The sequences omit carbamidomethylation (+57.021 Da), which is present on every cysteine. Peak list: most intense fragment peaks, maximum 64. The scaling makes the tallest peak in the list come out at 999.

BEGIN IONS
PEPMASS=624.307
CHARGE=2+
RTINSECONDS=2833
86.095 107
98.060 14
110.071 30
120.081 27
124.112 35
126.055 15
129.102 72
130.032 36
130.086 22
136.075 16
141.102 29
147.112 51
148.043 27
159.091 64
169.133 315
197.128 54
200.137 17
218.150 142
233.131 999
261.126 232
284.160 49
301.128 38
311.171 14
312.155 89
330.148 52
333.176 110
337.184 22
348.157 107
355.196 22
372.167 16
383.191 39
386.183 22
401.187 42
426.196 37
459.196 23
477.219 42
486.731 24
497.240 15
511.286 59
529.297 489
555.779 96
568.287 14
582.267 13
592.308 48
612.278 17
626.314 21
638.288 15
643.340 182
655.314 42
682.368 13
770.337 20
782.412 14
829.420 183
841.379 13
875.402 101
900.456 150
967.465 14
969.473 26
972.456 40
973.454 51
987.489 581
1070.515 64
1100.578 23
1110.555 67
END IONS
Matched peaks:
- a2, 233.131
- y9, 987.489
- y5, 529.297
- b2, 261.126
- y7, 829.420
- y6, 643.340
- y8, 900.456
- y2, 218.150
- y3, 333.176
- b3, 348.157
- immonium L/I, 86.095
- int. PVD, 312.155
- y1-H2O, 129.102
- immonium W, 159.091
- y5-H2O, 511.286
- b2-CH4SO, 197.128
- b3-H2O, 330.148
- y1, 147.112
- b3-CH4SO, 284.160
- prec-CH4SO++, 592.308
- b4-H2O, 401.187
- int. PVDA, 383.191
- int. WN, 301.128
- int. NPVD, 426.196
- y9-H2O, 969.473
- y10, 1100.578
- int. SAWN, 459.196
- y1-NH3, 130.086
- b4-CH4SO, 355.196
- y6-NH3, 626.314
- y2-H2O, 200.137
- int. AWN, 372.167
- int. NPV, 311.171
Proposed peptide: M[+15.9949]ISAWNPVDAK (99%)
Elemental formula: C55H86N14O17S | Monoisotopic mass: 1246.6016 Da | Intensity explained: 77% | Backbone bonds with an ion: 9 of 10 | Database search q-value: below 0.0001 | Source protein: NTF2-like domain-containing protein (SMACR_05855, A0A8S8ZIM7) | Observed mass: 1246.599 Da | Order not fixed by the main ion series: P7-V8

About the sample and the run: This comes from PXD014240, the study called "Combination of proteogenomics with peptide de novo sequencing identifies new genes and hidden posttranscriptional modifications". Taxonomy: Sordaria macrospora. Experimental condition: strain: R19027 (wild type); genotype: wild type; genome: PRJNA391581; material: mycelium; time: 7 days; medium: BMM liquid medium; method: trypsin digestion, pH 8. The digest was prepared with trypsin.